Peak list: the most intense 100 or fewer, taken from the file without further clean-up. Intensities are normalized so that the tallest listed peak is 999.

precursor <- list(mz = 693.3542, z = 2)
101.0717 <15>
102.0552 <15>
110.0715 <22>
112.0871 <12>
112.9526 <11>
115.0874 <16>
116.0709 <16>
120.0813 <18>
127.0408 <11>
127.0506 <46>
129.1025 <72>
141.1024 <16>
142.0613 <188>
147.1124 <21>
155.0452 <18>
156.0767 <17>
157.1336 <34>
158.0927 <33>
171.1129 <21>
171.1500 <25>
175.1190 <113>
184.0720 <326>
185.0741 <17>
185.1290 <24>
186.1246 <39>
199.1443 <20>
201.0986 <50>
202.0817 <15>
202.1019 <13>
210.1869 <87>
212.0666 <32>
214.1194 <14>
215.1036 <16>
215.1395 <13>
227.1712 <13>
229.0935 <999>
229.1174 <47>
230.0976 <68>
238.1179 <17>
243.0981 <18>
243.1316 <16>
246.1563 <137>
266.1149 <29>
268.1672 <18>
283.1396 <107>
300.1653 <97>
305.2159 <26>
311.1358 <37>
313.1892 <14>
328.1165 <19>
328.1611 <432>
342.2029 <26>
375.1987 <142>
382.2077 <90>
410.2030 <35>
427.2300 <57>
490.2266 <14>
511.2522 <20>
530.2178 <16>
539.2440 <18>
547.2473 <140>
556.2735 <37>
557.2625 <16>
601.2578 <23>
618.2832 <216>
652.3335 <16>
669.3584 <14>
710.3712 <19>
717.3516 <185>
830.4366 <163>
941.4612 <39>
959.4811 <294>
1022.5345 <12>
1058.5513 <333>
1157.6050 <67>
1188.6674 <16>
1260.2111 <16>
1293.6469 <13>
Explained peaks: 175.1190 [y1+ +R], 246.1563 [y2+ +A], 375.1987 [y3+ +E], 490.2266 [y4+ +D], 547.2473 [y5+ +G], 618.2832 [y6+ +A], 717.3516 [y7+ +V], 830.4366 [y8+ +L], 959.4811 [y9+ +E], 1058.5513 [y10+ +V], 229.0935 [b2+ +[Carbamidomethyl]-GN], 328.1611 [b3+ +V], 427.2300 [b4+ +V], 556.2735 [b5+ +E], 669.3584 [b6+ +L], 158.0927 [y1-NH3+], 530.2178 [y5-NH3+], 601.2578 [y6-NH3+], 941.4612 [y9-H2O+], 212.0666 [b2-NH3+], 311.1358 [b3-NH3+], 410.2030 [b4-NH3+], 539.2440 [b5-NH3+], 652.3335 [b6-NH3+], 201.0986 [a2+], 300.1653 [a3+], 171.1129 [VA internal], 171.1500 [VV-CO internal], 186.1246 [NV-CO internal], 199.1443 [VV internal], 214.1194 [NV internal], 215.1395 [EL-CO internal], 229.1174 [VE internal], 243.1316 [EL internal], 313.1892 [NVV internal], 342.2029 [VEL internal], 102.0552 [immonium E], 112.0871 [immonium R-NH3], 202.1019 [a2+ isotope], 230.0976 [b2+ isotope]
Match: [Carbamidomethyl]-GNVVELVAGDEAR (prob. 0.65)
Measured neutral mass: 1384.694 Da

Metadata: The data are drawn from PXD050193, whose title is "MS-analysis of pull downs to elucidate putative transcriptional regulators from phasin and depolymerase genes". The specimen is from Cupriavidus necator H16. Recorded for this sample: strain: Re2058/pCB113 (derived from H16); material: promoter pull-down eluate from crude protein extract; medium: mineral salts medium with canola oil and urea; treatment: promoter DNA pull-down. Digested with trypsin. The mass spectrometer was Q Exactive HF. These are deconvoluted peaks, so an ion of higher charge, the precursor included, can appear at its 1+ m/z.